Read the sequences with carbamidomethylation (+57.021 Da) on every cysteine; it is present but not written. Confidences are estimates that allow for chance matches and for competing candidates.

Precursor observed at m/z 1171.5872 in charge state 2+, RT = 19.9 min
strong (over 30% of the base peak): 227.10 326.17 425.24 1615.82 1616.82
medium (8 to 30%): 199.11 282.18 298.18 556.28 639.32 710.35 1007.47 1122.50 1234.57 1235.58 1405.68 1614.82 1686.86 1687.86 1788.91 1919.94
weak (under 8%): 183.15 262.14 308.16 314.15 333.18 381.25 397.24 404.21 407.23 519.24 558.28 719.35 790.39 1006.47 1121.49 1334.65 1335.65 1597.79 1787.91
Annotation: y(2) +DK 262.14, y(3) +A 333.18, y(4) +A 404.21, y(5) +D 519.24, y(7) +SL 719.35, y(8) +A 790.39, y(10) +SE 1006.47, y(11) +D 1121.49, y(12) +L 1234.57, y(16) 1614.82, b(2) +[+26.0157]-EA 227.10, b(3) +V 326.17, b(4) +V 425.24, b(5) +M 556.28, y(16)-NH3 1597.79, b(3)-H2O 308.16, b(4)-H2O 407.23, b(6)-H2O 639.32, b(7)-H2O 710.35, a(2) 199.11, a(3) 298.18, a(4) 397.24, internal API 282.18, internal PIAV 381.25, y(12) isotope 1235.58
Best match: [+26.0157]-EAVVMTAPIAVLDSEASLDAADK
Probability correct: 90%
Modified residues: an acetaldehyde adduct on the N-terminus; Precursor mass error: -5.3 ppm; Bonds covered: 14 of 22; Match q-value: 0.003

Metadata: This sample is of Methanococcus maripaludis origin. Sample details: material: Strep-Tactin affinity-purified protein complexes. Proteins were digested with trypsin. The peptides were measured on Orbitrap Fusion Lumos.